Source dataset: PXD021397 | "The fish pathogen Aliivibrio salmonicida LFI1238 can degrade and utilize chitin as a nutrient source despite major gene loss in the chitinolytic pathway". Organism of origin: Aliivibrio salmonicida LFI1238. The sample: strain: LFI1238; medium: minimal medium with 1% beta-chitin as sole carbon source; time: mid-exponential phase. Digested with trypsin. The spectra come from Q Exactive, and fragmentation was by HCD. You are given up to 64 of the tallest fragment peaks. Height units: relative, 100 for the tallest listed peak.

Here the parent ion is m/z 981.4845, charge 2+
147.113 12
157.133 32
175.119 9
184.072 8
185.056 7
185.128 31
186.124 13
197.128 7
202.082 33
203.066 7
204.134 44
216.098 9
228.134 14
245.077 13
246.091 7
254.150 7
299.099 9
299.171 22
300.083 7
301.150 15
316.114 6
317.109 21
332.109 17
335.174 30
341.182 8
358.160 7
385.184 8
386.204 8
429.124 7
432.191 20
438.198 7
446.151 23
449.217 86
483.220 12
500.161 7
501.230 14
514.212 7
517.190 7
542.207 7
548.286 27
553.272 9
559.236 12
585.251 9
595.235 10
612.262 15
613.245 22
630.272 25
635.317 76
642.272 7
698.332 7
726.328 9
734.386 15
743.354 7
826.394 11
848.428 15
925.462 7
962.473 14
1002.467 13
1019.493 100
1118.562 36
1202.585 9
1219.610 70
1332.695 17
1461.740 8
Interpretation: ALNSDEITVGNNVSVNMGK (0.99)
Modified residues: none | Chemical formula: C80H136N24O31S | Calculated monoisotopic mass: 1960.9524 Da | Cleavages seen: 17 of 18 | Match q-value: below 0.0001 | Residues whose order the peaks leave open: A1-L2
Matched peaks:
| m/z | ion |
|---|---|
| 147.11 | y1 |
| 157.13 | a2 |
| 184.07 | int. NS-18 |
| 185.06 | int. SD-18 |
| 185.13 | b2 |
| 186.12 | y2-18 |
| 202.08 | int. NS |
| 203.07 | int. SD |
| 204.13 | y2 |
| 228.13 | int. LN |
| 245.08 | int. DE |
| 246.09 | int. NM |
| 299.10 | int. NSD-18 |
| 299.17 | b3 |
| 301.15 | int. NVS |
| 317.11 | int. NSD |
| 332.11 | int. SDE |
| 335.17 | y3 |
| 358.16 | int. DEI |
| 385.18 | int. VGNN |
| 386.20 | b4 |
| 432.19 | y4-17 |
| 446.15 | int. NSDE |
| 449.22 | y4 |
| 483.22 | b5-18 |
| 501.23 | b5 |
| 548.29 | y5 |
| 612.26 | b6-18 |
| 613.25 | b6-17 |
| 630.27 | b6 |
| 635.32 | y6 |
| 726.33 | b7-17 |
| 734.39 | y7 |
| 743.35 | b7 |
| 826.39 | b8-18 |
| 848.43 | y8 |
| 925.46 | b9-18 |
| 962.47 | y9 |
| 1002.47 | y10-17 |
| 1019.49 | y10 |
| 1118.56 | y11 |
| 1202.59 | y12-17 |
| 1219.61 | y12 |
| 1332.70 | y13 |
| 1461.74 | y14 |